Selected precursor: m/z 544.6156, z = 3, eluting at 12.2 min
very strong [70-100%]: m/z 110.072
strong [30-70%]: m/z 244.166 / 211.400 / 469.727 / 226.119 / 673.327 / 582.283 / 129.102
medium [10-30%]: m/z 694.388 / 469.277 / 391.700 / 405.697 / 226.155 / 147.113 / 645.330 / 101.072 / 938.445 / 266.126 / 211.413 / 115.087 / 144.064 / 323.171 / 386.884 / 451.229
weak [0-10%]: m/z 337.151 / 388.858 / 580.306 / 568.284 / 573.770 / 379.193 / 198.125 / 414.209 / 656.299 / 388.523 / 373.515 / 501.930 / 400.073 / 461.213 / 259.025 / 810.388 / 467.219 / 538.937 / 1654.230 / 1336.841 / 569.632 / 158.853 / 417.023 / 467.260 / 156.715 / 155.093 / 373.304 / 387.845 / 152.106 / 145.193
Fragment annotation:
101.072	immonium Q
110.072	immonium H
129.102	y1-H2O
147.113	y1
198.125	int(QP-CO)
226.119	int(QP)
226.155	y2-H2O
244.166	y2
266.126	int(HQ)
323.171	int(PQP)
405.697	b6++
451.229	int(QPQP)
461.213	b7-NH3++
469.277	y4
469.727	b7++
538.937	parent-NH3+++
573.770	b9-NH3++
580.306	y5-NH3
582.283	b9++
645.330	a5
656.299	b5-NH3
673.327	b5
694.388	y6
810.388	b6
938.445	b7
Likeliest peptide: RHQNHHQPQPQPK
Est. probability: 0.99
Mods: none
Elemental formula: C69H106N28O19
Monoisotopic mass: 1630.8189 Da
Intensity explained: 68%
Bond coverage: 6 of 12
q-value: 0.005

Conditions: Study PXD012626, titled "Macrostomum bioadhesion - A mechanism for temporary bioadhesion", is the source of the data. Derived from Macrostomum lignano. Recorded for this sample: strain: DV1. The proteins underwent trypsin digestion. MS2 spectra: HCD, acquired on Q Exactive.